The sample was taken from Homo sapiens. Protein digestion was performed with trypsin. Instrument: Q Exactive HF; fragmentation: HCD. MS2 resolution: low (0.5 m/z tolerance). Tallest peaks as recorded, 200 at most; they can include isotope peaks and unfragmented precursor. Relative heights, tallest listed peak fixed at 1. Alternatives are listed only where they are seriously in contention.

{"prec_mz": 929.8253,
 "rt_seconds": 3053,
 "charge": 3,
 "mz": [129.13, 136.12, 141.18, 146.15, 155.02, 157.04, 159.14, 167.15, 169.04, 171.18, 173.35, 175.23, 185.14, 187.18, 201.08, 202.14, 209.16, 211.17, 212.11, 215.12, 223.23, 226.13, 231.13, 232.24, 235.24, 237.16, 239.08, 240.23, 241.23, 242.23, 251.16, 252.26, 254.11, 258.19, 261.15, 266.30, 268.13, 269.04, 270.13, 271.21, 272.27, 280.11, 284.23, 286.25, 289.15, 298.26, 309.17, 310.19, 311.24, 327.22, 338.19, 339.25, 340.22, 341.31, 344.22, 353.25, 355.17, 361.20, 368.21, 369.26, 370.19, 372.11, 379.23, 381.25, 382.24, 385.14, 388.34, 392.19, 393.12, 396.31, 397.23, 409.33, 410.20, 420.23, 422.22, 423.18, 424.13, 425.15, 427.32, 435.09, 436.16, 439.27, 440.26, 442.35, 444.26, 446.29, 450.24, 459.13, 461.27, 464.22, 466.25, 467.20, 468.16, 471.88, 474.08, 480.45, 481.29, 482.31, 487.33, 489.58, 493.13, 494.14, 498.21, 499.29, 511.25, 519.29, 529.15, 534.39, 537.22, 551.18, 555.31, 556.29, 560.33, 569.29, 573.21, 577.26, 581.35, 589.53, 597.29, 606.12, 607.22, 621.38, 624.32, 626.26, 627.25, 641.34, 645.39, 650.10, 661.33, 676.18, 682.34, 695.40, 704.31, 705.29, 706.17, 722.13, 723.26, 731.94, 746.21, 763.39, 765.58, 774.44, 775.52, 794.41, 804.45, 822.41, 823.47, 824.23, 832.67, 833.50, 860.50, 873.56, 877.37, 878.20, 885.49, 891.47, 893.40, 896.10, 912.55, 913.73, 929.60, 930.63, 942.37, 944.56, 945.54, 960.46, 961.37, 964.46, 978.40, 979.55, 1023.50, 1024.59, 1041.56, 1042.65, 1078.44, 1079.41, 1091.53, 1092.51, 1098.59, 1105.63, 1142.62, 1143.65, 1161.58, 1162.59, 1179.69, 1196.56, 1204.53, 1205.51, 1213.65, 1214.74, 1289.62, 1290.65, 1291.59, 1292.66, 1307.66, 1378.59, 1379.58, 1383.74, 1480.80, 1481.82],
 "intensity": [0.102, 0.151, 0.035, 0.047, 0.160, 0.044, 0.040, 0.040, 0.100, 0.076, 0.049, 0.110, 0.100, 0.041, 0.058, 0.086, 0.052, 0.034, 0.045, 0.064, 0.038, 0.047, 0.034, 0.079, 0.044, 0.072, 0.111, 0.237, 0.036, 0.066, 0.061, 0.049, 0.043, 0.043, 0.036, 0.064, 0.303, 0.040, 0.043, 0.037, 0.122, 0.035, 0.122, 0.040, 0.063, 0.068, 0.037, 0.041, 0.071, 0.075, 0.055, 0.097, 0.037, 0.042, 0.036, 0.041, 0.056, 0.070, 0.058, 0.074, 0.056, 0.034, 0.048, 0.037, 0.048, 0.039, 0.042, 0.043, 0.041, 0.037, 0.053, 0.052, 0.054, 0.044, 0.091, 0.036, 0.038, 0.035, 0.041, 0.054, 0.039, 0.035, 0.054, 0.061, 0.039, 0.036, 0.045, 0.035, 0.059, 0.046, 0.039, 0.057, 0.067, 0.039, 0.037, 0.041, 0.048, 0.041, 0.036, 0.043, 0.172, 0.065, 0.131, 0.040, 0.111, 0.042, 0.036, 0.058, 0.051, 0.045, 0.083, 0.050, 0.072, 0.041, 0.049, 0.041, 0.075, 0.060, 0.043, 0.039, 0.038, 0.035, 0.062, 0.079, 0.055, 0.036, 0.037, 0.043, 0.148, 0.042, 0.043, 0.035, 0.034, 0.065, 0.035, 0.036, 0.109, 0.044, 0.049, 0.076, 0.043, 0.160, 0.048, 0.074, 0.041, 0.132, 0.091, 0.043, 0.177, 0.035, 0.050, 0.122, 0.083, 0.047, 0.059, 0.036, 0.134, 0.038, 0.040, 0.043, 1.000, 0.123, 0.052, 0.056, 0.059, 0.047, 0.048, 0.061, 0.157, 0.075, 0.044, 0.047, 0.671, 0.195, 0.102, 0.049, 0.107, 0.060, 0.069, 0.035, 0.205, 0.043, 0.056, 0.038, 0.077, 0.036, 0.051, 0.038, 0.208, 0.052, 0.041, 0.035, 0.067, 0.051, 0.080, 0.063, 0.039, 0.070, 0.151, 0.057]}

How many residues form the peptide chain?
28 amino acid residues.

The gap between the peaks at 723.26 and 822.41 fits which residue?
The distance between the peaks is 99.15, which fits the residue mass of valine (V), 99.07.

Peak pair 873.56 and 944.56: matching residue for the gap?
The gap amounts to 71.00; the matching residue is alanine (A) at residue mass 71.04.

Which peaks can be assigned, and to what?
{"157.04": "y1-H2O", "175.23": "y1", "202.14": "b2", "289.15": "y2", "461.27": "y4", "467.20": "b5-H2O", "468.16": "b5-NH3", "560.33": "y5", "661.33": "y6", "705.29": "b7-H2O", "706.17": "b7-H2O M+1", "723.26": "b7", "774.44": "y7", "775.52": "y7 M+1", "794.41": "a8", "822.41": "b8", "873.56": "y8", "893.40": "b9", "944.56": "y9", "964.46": "b10", "1041.56": "y10", "1042.65": "y10 M+1", "1078.44": "b11", "1079.41": "b11 M+1", "1142.62": "y11", "1143.65": "y11 M+1", "1161.58": "b12-H2O", "1179.69": "b12", "1213.65": "y12", "1289.62": "b13-H2O", "1383.74": "y14", "1480.80": "y15", "1481.82": "y15 M+1"}

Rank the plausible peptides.
SNSPVTHVAANTQPGLATPAVITVTANR, 0.99